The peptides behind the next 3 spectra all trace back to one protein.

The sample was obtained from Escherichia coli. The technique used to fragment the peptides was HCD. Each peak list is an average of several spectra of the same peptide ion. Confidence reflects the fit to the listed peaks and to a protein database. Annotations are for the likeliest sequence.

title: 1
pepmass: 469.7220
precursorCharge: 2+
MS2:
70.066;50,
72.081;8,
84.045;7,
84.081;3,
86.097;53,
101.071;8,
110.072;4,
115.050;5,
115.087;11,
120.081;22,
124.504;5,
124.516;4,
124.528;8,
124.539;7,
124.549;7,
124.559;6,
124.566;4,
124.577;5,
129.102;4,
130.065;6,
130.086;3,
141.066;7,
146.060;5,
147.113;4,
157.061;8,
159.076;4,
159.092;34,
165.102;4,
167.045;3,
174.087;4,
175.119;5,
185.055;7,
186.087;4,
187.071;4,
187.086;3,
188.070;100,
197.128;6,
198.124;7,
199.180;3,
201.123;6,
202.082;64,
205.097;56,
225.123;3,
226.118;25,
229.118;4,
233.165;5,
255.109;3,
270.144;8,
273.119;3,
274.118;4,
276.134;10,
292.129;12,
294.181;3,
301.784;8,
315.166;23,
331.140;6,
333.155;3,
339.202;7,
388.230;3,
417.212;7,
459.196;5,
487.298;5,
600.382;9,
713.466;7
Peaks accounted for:
- 202.082: b2
- 205.097: y1
- 86.097: imm. L/I
- 159.092: imm. W
- 315.166: b3
- 120.081: imm. F
- 292.129: y2
- 101.071: imm. Q
- 185.055: b2-NH3
- 84.045: imm. Q-NH3
- 331.140: y3-H2O
- 459.196: y4-H2O
- 174.087: a2
- 274.118: y2-H2O
- 187.086: y1-H2O
- 273.119: internal QGS
- 333.155: internal FQG
- 255.109: internal QGS-H2O
Call: SNLFQGSW
Estimated confidence: 99%
Could also be: nothing close

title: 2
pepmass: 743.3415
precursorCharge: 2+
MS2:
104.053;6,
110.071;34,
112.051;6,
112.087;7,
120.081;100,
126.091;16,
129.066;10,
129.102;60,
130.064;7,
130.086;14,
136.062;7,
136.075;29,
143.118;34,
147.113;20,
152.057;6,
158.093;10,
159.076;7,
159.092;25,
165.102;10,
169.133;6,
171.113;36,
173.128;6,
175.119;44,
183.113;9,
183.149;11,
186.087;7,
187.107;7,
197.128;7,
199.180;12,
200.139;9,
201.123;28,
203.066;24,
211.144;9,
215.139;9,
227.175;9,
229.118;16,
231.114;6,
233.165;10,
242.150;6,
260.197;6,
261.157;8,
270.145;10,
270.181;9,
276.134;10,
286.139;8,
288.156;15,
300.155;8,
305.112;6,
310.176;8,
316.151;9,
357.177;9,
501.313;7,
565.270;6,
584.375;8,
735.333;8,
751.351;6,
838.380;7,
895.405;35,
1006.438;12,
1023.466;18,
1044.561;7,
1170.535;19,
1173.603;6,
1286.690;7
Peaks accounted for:
- 120.081: imm. F
- 175.119: y1
- 895.405: y7
- 159.092: imm. W
- 203.066: b2
- 1170.535: y9
- 1023.466: y8
- 288.156: a3
- 1006.438: y8-NH3
- 158.093: y1-NH3
- 316.151: b3
- 735.333: b7
- 112.087: imm. R-NH3
- 838.380: y6
- 565.270: y4
- 751.351: y5
Call: SN(+0.98)LFQGSWNFER
Estimated confidence: 99%
Could also be: nothing close

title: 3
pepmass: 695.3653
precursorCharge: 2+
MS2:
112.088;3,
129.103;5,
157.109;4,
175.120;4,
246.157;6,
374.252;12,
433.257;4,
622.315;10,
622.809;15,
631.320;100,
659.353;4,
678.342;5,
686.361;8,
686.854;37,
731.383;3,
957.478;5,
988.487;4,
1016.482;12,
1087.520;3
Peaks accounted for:
- 686.854: prec-NH3^2
- 374.252: y3
- 1016.482: b8
- 622.315: b10^2
- 686.361: prec-H2O^2
- 129.103: y1-H2O
- 957.478: y8
- 988.487: a8
- 433.257: b3
- 659.353: b5
- 731.383: y6
- 1087.520: b9
- 112.088: imm. R-NH3
Call: RLYPENNEARK
Estimated confidence: 99%
Could also be: nothing close

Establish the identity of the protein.
PTS system mannose-specific EIID component (manZ, P69805).

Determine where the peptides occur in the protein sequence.
SNLFQGSW (25-32), SNLFQGSWNFER (25-36), RLYPENNEARK (52-62).

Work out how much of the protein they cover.
The covered part amounts to 23 of 283 residues (8%).